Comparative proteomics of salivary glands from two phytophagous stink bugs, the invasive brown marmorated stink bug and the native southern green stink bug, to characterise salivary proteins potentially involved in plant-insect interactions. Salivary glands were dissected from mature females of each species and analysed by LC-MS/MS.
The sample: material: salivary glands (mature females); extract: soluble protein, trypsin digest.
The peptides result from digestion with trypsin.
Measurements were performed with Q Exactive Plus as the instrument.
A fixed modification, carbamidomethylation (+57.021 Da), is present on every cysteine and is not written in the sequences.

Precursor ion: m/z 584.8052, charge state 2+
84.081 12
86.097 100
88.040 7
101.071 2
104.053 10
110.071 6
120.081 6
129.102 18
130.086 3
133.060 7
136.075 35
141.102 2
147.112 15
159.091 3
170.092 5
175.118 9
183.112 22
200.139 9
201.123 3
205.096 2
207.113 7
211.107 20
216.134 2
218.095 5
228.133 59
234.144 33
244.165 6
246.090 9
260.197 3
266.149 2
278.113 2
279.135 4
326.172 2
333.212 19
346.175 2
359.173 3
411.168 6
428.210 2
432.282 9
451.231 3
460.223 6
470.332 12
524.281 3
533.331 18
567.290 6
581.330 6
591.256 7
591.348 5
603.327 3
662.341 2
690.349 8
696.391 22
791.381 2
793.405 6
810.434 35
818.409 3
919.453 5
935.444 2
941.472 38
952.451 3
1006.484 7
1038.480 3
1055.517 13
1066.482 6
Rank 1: LNMNYTVVSK, probability 99%
Precursor mass error: +0.0 ppm; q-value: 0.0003; Measured neutral mass: 1167.596 Da
Ions assigned:
84.081 12 imm K-NH3
86.097 100 imm L/I
88.040 7 ?
101.071 2 ?
104.053 10 imm M
110.071 6 ?
120.081 6 ?
129.102 18 y1-H2O
130.086 3 y1-NH3
133.060 7 ?
136.075 35 imm Y
141.102 2 ?
147.112 15 y1
159.091 3 ?
170.092 5 ?
175.118 9 ?
183.112 22 int TV-H2O
200.139 9 a2
201.123 3 int TV
205.096 2 ?
207.113 7 ?
211.107 20 b2-NH3
216.134 2 y2-H2O
218.095 5 int NM-CO
228.133 59 b2
234.144 33 y2
244.165 6 ?
246.090 9 int NM
260.197 3 ?
266.149 2 ?
278.113 2 int NY
279.135 4 ?
326.172 2 ?
333.212 19 y3
346.175 2 ?
359.173 3 b3
411.168 6 ?
428.210 2 ?
432.282 9 y4
451.231 3 ?
460.223 6 ?
470.332 12 ?
524.281 3 ?
533.331 18 y5
567.290 6 ?
581.330 6 ?
591.256 7 ?
591.348 5 ?
603.327 3 ?
662.341 2 ?
690.349 8 ?
696.391 22 y6
791.381 2 ?
793.405 6 y7-NH3
810.434 35 y7
818.409 3 ?
919.453 5 ?
935.444 2 ?
941.472 38 y8
952.451 3 ?
1006.484 7 ?
1038.480 3 y9-NH3
1055.517 13 y9
1066.482 6 ?